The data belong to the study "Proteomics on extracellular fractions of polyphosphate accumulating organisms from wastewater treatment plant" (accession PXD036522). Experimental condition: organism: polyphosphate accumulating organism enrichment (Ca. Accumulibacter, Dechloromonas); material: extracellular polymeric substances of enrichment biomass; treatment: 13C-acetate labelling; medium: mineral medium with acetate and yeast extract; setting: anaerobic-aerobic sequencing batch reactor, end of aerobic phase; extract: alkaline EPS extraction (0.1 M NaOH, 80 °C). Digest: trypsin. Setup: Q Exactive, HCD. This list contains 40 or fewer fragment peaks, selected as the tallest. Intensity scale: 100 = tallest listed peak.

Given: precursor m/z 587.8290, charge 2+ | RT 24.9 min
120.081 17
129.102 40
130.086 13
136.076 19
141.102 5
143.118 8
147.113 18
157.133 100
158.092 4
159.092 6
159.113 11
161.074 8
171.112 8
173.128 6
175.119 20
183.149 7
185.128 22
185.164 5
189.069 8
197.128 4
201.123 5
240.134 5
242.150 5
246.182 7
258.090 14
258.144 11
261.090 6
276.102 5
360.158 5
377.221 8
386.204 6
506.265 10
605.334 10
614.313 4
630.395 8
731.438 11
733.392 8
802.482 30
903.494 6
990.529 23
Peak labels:
- 147.113: y1
- 246.182: y2
- 377.221: y3
- 506.265: y4
- 605.334: y5
- 733.392: y6
- 903.494: y8
- 990.529: y9
- 185.128: b2
- 129.102: y1-H2O
- 130.086: y1-NH3
- 157.133: a2
- 143.118: int GL-CO
- 171.112: int GL
- 173.128: int IS-CO
- 201.123: int IS
- 240.134: int ISG-H2O
- 242.150: int LQ
- 258.144: int ISG
- 261.090: int EM
- 360.158: int VEM
- 386.204: int SGLQ
What it could be:
#1 AISGLQVEMVK (0.99)
PTMs: none; Formula: C51H91N13O16S; Monoisotopic mass: 1173.6427 Da; Share of listed intensity explained: 64%; Backbone bonds with an ion: 8 of 10; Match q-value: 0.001; Observed mass: 1173.643 Da